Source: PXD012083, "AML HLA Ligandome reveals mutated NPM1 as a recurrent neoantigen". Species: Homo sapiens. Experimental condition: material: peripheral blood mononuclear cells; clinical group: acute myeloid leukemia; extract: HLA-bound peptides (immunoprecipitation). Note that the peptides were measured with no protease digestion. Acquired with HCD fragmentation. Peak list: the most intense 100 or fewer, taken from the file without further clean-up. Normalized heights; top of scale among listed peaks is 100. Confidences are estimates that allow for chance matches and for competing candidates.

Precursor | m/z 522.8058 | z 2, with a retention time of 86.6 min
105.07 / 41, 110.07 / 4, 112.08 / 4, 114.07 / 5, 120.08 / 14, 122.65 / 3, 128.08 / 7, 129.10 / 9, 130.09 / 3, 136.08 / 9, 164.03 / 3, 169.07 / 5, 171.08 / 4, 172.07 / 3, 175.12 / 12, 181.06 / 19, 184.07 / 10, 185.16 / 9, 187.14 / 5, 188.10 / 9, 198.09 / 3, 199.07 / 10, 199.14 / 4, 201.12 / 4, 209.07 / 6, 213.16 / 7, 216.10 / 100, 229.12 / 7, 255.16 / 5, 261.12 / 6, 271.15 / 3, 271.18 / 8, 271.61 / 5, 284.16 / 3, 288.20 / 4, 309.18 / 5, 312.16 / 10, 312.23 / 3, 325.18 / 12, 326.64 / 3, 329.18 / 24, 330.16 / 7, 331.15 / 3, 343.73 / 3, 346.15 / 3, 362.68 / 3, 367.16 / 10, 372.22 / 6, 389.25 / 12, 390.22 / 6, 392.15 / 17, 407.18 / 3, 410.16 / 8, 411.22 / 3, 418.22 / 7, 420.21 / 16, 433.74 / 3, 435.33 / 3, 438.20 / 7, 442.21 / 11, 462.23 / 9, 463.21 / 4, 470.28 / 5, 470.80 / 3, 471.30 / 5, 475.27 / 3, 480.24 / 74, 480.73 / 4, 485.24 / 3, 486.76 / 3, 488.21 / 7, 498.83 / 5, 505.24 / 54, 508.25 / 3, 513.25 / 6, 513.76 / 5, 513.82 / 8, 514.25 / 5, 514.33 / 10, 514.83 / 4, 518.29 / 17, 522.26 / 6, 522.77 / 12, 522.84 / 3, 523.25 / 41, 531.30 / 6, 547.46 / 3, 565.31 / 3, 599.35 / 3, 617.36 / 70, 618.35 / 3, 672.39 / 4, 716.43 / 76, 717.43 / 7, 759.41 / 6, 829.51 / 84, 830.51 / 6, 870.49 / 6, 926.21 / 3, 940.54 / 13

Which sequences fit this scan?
{"SQLVVETIR": 0.99}

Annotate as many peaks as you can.
175.12 is y1, 185.16 is int LV-CO, 188.10 is a2, 198.09 is b2-H2O, 199.07 is b2-NH3, 199.14 is int VV, 201.12 is int VE-CO, 213.16 is int LV, 216.10 is b2, 229.12 is int VE, 271.18 is y2-NH3, 288.20 is y2, 309.18 is y5++, 312.16 is b3-NH3, 312.23 is int LVV, 329.18 is b3, 330.16 is int VET, 372.22 is y3-NH3, 389.25 is y3, 411.22 is b4-NH3, 470.28 is y8-H2O++, 518.29 is y4, 599.35 is y5-H2O, 617.36 is y5, 716.43 is y6, 717.43 is y6 M+1, 829.51 is y7, 830.51 is y7 M+1, 870.49 is b8, 940.54 is y8-NH3

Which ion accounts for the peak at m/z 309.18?
At m/z 309.18: y5++, corresponding to the last 5 residues (VETIR), charge 2+.

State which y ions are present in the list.
y1, y2, y3, y4, y5, y6 and y7.

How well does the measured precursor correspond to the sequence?
m/z (calc) = 522.8060; error = -0.4 ppm.